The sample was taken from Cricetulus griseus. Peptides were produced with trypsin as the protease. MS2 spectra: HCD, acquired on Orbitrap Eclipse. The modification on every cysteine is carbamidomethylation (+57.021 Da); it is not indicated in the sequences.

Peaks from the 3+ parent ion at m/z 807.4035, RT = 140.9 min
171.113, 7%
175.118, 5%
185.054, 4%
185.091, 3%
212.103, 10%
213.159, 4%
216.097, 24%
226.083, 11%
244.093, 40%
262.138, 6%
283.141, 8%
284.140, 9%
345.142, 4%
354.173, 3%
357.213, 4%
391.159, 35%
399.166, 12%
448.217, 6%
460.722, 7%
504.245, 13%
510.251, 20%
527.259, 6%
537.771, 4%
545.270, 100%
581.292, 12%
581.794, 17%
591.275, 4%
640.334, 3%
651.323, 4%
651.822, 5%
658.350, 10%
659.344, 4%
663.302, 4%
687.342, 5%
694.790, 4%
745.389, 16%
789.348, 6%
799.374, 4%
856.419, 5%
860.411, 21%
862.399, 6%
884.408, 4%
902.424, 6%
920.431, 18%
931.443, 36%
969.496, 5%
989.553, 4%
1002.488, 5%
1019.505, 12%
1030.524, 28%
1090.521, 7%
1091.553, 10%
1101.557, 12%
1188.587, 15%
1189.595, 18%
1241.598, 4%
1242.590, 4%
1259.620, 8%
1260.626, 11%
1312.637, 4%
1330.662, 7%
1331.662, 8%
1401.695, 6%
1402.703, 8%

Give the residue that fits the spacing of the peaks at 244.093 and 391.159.
For a gap of 147.066, the match is phenylalanine (F), with residue mass 147.068.

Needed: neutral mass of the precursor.
Mass (neutral) 2419.189 Da, computed as (m/z − 1.00728) × 3.

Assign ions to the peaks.
internal-VA: 171.113
internal-LV: 213.159
a(2): 216.097
b(2)-H2O: 226.083
b(2): 244.093
y(2): 262.138
internal-PW: 284.140
b(3): 391.159
internal-PWD: 399.166
y(3): 448.217
b(4): 504.245
y(4)-H2O: 527.259
y(4): 545.270
b(5): 591.275
y(5)-H2O: 640.334
y(5): 658.350
y(6): 745.389
b(7)-H2O: 789.348
y(7): 860.411
b(8)-H2O: 902.424
b(8): 920.431
y(8): 931.443
b(9)-NH3: 1002.488
b(9): 1019.505
y(9): 1030.524
b(10): 1090.521
y(10): 1101.557
y(11): 1188.587
y(11) M+1: 1189.595
y(12)-H2O: 1241.598
y(12)-NH3: 1242.590
y(12): 1259.620
y(12) M+1: 1260.626
y(13)-H2O: 1312.637
y(13): 1330.662
y(13) M+1: 1331.662
y(14): 1401.695
y(14) M+1: 1402.703

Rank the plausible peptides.
NEFLSSELVAAASAVADSLPWDK, probability 99%